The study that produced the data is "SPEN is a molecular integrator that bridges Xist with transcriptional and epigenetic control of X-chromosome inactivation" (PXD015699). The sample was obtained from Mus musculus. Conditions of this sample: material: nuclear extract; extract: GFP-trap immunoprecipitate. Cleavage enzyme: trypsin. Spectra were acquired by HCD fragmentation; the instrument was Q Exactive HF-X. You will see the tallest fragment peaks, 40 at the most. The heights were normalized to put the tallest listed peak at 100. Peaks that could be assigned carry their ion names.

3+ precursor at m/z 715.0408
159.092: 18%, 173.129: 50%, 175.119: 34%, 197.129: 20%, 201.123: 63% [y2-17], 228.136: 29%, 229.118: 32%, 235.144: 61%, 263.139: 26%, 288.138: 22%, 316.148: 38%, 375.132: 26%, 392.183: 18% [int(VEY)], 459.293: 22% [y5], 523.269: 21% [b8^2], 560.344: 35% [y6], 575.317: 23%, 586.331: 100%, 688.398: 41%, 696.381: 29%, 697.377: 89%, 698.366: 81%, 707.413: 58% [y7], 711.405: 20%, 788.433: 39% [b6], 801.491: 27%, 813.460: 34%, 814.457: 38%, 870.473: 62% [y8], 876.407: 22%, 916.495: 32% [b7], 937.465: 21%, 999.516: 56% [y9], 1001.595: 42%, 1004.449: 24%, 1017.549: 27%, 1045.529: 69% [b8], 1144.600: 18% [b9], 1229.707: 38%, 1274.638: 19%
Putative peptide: IFRELEQEVEYFTGALAK (confidence 90%)
Molecular formula: C99H151N23O30 | Monoisotopic mass: 2142.0997 Da | Precursor mass error: +0.4 ppm | Bond coverage: 8 of 17 | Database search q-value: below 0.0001 | Protein's organism: Mus musculus | Neutral mass: 2142.101 Da